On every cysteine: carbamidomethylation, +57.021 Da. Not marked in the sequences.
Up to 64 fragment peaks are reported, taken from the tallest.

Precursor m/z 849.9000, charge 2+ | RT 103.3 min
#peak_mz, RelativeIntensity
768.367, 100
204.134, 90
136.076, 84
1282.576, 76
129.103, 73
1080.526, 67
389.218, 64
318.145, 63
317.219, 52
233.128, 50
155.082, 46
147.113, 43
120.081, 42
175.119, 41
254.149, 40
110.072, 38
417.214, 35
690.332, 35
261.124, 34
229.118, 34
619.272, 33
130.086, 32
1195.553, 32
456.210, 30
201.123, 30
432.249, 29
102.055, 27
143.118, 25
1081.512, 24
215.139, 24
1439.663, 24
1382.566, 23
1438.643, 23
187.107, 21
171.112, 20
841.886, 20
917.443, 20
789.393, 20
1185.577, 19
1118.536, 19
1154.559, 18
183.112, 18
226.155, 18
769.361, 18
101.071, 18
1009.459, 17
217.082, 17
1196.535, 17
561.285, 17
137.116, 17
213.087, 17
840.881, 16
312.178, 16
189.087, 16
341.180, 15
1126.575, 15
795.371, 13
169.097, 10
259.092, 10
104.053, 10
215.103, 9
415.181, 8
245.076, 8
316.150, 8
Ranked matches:
#1 YPGVSN[+0.9840]YQVEEDIGK (firm)
Calculated monoisotopic mass: 1697.7784 Da | Mass error: +4.1 ppm | Matched intensity: 76% | From protein: NEDD8-activating enzyme E1 regulatory subunit (NAE1, Q13564) | Residues: 442-456 | Taxon: Homo sapiens | Neutral mass: 1697.785 Da | Order taken from the database: none
Peaks accounted for:
m/z 101.071: imm Q
m/z 102.055: imm E
m/z 129.103: y1-H2O
m/z 130.086: y1-NH3
m/z 136.076: imm Y
m/z 143.118: internal IG-CO
m/z 147.113: y1
m/z 155.082: internal PG
m/z 171.112: internal IG
m/z 187.107: y2-NH3
m/z 201.123: internal VE-CO
m/z 204.134: y2
m/z 217.082: internal ED-CO
m/z 229.118: internal VE
m/z 233.128: a2
m/z 245.076: internal ED
m/z 254.149: internal PGV
m/z 259.092: internal EE
m/z 261.124: b2
m/z 317.219: y3
m/z 318.145: b3
m/z 341.180: internal PGVS
m/z 389.218: a4
m/z 415.181: internal EDIG
m/z 417.214: b4
m/z 432.249: y4
m/z 456.210: internal PGVSN[+0.9840]
m/z 561.285: y5
m/z 619.272: b6
m/z 690.332: y6
m/z 768.367: y14^2
m/z 789.393: y7
m/z 840.881: precursor-H2O^2
m/z 917.443: y8
m/z 1009.459: b9
m/z 1080.526: y9
m/z 1195.553: y10
m/z 1282.576: y11
m/z 1382.566: b12
m/z 1438.643: y13

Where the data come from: Derived from Homo sapiens. Enzyme: trypsin. Acquired with HCD fragmentation.